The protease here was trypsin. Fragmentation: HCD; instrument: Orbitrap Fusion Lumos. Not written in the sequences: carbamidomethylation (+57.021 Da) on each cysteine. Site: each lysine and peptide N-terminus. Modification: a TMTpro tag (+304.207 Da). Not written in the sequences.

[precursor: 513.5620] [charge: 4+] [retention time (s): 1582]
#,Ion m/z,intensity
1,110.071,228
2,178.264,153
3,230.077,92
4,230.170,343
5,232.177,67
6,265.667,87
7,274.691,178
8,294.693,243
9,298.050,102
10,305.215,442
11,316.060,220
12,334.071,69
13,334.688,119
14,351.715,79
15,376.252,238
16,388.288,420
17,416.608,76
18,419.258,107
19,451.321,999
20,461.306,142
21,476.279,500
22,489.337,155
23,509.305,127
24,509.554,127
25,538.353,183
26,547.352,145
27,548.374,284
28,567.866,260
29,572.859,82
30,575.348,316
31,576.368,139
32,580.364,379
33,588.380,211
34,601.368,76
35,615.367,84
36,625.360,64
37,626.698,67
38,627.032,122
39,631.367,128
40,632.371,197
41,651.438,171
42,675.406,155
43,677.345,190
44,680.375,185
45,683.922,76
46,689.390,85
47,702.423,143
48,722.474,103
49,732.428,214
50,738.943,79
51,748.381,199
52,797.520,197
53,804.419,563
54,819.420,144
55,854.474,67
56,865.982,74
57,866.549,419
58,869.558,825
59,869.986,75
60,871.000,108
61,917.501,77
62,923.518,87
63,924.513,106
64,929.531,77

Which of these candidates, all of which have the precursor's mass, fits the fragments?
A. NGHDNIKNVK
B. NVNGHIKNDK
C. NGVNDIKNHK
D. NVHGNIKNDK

NGVNDIKNHK, listed as C.

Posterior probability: 99%
Ions assigned:
ion	m/z
immonium H	110.071
y2^2	294.693
intact tag	305.215
y3^2	351.715
y5^3	416.608
b1	419.258
y1	451.321
b2	476.279
precursor-NH3^4	509.305
precursor-NH3^4 M+1	509.554
a3	547.352
y4^2	567.866
b3	575.348
y2	588.380
b7^2	675.406
b4	689.390
y3	702.423
b8^2	732.428
y7^2	738.943
b5	804.419
b6	917.501